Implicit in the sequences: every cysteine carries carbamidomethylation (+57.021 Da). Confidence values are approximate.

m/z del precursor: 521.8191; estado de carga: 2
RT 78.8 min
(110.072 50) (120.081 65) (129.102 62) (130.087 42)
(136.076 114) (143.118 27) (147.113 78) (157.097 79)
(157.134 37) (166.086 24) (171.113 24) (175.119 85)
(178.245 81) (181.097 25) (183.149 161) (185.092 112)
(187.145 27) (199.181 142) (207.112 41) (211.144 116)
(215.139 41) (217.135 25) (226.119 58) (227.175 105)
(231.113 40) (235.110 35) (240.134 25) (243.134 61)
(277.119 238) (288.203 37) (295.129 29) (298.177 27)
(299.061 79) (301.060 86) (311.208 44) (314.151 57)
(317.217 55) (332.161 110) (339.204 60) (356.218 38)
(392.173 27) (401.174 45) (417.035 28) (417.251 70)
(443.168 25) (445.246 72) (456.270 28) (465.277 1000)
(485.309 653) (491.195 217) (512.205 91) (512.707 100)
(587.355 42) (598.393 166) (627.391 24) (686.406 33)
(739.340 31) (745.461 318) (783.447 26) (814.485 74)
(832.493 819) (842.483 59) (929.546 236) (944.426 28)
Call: LPSFIPAGLK (0.99)
Modified residues: none; Chemical formula: C51H83N11O12; Calculated mass: 1041.6223 Da; Error: +1.3 ppm; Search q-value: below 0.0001; Source protein: DUF445 domain-containing protein (Moth_1760, Q2RHM8); Location: 101-110; Species: Moorella thermoacetica; Observed mass: 1041.624 Da
Fragment annotation:
465.277 y9^2
832.493 y8
485.309 y5
745.461 y7
929.546 y9
598.393 y6
183.149 a2
211.144 b2
185.092 internal PS
332.161 internal PSF
157.097 internal PS-CO
147.113 y1
814.485 y8-H2O
445.246 b4
417.251 a4
120.081 immonium F
129.102 y1-H2O
339.204 internal IPAG
226.119 internal PAG
314.151 internal PSF-H2O
317.217 y3
130.087 y1-NH3
207.112 internal SF-CO
235.110 internal SF
456.270 y9-H2O^2
143.118 internal GL-CO
298.177 b3
783.447 b8
171.113 internal GL

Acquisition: Source species: Moorella thermoacetica ATCC 39073. Sample details: strain: ATCC 39073. The enzyme used for digestion was trypsin. Instrument: Orbitrap Fusion Lumos, HCD.